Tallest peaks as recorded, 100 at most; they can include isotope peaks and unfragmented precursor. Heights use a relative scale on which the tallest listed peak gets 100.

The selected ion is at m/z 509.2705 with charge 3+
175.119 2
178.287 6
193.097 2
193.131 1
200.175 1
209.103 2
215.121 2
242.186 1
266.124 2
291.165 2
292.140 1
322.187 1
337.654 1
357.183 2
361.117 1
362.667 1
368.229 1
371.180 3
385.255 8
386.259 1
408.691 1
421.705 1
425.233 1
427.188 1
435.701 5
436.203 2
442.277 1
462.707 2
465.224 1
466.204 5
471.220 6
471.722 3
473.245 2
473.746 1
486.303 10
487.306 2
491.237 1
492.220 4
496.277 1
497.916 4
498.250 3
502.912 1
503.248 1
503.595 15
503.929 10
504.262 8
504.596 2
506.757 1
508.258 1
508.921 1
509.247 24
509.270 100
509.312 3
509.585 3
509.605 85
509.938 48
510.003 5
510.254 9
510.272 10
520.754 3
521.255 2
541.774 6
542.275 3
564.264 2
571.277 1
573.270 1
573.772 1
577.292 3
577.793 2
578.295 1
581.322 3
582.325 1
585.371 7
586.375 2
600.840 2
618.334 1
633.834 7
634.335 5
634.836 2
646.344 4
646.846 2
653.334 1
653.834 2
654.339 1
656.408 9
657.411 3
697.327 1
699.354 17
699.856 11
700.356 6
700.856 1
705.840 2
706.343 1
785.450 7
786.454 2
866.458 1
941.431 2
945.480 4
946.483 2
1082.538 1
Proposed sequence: KMLAHC[Carbamidomethyl]EAVTPIR (confidence 0.99)
Modified residues: carbamidomethylation on C6
Error: -0.5 ppm
Matched intensity: 80%
Cleavages seen: 11 of 12
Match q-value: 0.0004
Measured neutral mass: 1524.790 Da
Residues the ladder does not order: P11-I12
Identified fragments:
ion	m/z
p 3+	509.27
p 3+ isotope	509.61
p 3+ 2nd isotope	509.94
y12 2+	699.35
p-NH3 3+	503.60
y12 2+ isotope	699.86
y4	486.30
p 3+ 3rd isotope	510.27
p-NH3 3+ isotope	503.93
y6	656.41
y3	385.26
p-NH3 3+ 2nd isotope	504.26
y5	585.37
y11 2+	633.83
y7	785.45
b8 2+	471.22
y12 2+ 2nd isotope	700.36
y9 2+	541.77
y11 2+ isotope	634.34
b7 2+	435.70
y8	945.48
y9 2+ isotope	542.28
b8 2+ isotope	471.72
b5	581.32
y6 isotope	657.41
y10 2+	577.29
b9 2+	520.75
b6 2+	371.18
y4 isotope	487.31
y8 isotope	946.48
y8 2+	473.25
y10 2+ isotope	577.79
y7 isotope	786.45
y11 2+ 2nd isotope	634.84
y1	175.12
y5 isotope	586.38
b7 2+ isotope	436.20
b8-NH3 2+	462.71
p-NH3 3+ 3rd isotope	504.60
b8	941.43
int AH	209.10
b9 2+ isotope	521.26
b5 2+	291.17
y3 isotope	386.26
b7-NH3 2+	427.19
int C[Carbamidomethyl]EA	361.12
b10 2+	571.28
b5 isotope	582.33
y8 2+ isotope	473.75
int LAH	322.19
y12 2+ 3rd isotope	700.86
y9	1082.54
y3-NH3	368.23
y3 2+	193.13
y10 2+ 2nd isotope	578.30
b6-NH3 2+	362.67

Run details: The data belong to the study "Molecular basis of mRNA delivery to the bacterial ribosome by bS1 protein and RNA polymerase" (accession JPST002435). The sample material stems from Escherichia coli. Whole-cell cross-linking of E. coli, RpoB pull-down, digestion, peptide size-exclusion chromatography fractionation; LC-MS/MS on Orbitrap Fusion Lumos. Conditions of this sample: fraction: peptide SEC fraction 11. The digestion used trypsin. Data acquired on Orbitrap Fusion Lumos.